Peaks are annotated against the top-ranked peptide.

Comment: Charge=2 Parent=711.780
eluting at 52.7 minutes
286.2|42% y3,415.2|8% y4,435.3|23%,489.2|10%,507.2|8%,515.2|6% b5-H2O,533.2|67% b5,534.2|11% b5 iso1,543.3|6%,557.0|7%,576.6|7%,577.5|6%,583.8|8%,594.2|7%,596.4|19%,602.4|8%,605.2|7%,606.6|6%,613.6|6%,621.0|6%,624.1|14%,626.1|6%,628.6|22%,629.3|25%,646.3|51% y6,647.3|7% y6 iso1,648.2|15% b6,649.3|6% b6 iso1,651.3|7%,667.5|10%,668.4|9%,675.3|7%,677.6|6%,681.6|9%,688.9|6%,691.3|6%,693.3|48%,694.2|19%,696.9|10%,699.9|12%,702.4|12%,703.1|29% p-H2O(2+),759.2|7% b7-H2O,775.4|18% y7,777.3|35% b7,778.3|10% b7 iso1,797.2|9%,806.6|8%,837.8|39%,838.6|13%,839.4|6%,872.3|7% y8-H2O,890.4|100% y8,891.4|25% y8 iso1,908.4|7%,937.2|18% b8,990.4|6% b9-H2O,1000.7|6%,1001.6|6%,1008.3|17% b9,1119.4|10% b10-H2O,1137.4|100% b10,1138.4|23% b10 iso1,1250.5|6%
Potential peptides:
* GC(+57.02)TDVDEC(+57.02)AEPGL (99%)
Modifications: carbamidomethylation on C2 and carbamidomethylation on C8 | Theoretical neutral mass: 1421.5439 Da | Source protein: Uromodulin (UMOD, P07911) | Organism: Homo sapiens | Measured neutral mass: 1421.545 Da | Order not shown by the fragments: G1-V5, P11-L13

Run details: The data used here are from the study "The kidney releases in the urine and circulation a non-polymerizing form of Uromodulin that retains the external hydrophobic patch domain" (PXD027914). The specimen is from Homo sapiens. Experimental condition: method: Orbitrap Fusion Lumos, chymotrypsin digest, CID. The peptides result from digestion with chymotrypsin. MS2 fragmentation method: CID. Fragment tolerance: 0.5 m/z.